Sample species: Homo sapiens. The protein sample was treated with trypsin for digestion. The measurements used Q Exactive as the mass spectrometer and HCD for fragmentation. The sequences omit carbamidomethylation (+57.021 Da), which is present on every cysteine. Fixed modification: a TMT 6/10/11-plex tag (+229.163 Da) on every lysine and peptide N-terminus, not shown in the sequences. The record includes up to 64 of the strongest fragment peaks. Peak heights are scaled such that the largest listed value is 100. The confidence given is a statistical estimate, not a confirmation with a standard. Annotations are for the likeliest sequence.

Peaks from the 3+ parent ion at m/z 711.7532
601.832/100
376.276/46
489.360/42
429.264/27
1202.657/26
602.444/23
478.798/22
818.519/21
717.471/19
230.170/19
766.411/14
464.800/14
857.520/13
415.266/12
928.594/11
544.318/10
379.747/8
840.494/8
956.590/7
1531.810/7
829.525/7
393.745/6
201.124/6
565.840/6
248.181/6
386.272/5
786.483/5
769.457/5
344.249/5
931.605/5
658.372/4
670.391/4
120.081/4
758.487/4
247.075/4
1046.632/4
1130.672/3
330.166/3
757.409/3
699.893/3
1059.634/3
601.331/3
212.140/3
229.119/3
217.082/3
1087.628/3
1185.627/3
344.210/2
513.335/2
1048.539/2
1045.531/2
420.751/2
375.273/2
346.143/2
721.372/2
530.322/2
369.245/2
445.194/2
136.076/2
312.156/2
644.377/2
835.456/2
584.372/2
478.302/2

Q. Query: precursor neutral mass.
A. It is 2132.238 Da, since (m/z − 1.00728) × 3 gives that value.

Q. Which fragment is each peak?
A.
  376.28 y1 +K
  489.36 y2 +I
  602.44 y3 +I
  717.47 y4 +D
  818.52 y5 +T
  931.61 y6 +I
  1046.63 y7 +D
  386.27 b1 +R
  344.21 b4^2 +PFG
  786.48 b5 +V
  393.75 b5^2
  857.52 b6 +A
  429.26 b6^2
  956.59 b7 +V
  478.80 b7^2
  1087.63 b8 +M
  544.32 b8^2
  1202.66 b9 +D
  601.83 b9^2
  658.37 b10^2 +I
  1531.81 b12 +TD
  766.41 b12^2
  670.39 b4-NH3
  769.46 b5-NH3
  840.49 b6-NH3
  420.75 b6-NH3^2
  1185.63 b9-NH3
  699.89 b11-H2O^2
  757.41 b12-H2O^2
  758.49 a5
  829.53 a6
  928.59 a7
  1059.63 a8
  201.12 int. DI-CO
  217.08 int. TD
  229.12 int. DI
  247.08 int. MD
  312.16 int. DIT-H2O
  330.17 int. DIT
  346.14 int. VMD
  445.19 int. DITD
  120.08 immonium F
  230.17 intact tag

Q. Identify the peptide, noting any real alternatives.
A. RPFGVAVMDITDIIK
Confidence in the match: 99%

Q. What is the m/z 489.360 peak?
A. m/z 489.360: y2, the last 2 residues (IK), charge 1+.

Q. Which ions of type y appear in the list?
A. y1, y2, y3, y4, y5, y6 and y7.

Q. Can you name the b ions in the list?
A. b1, b4, b5, b6, b7, b8, b9, b10 and b12.

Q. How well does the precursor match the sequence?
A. The m/z calculates to 711.7551, so the error is -2.6 ppm.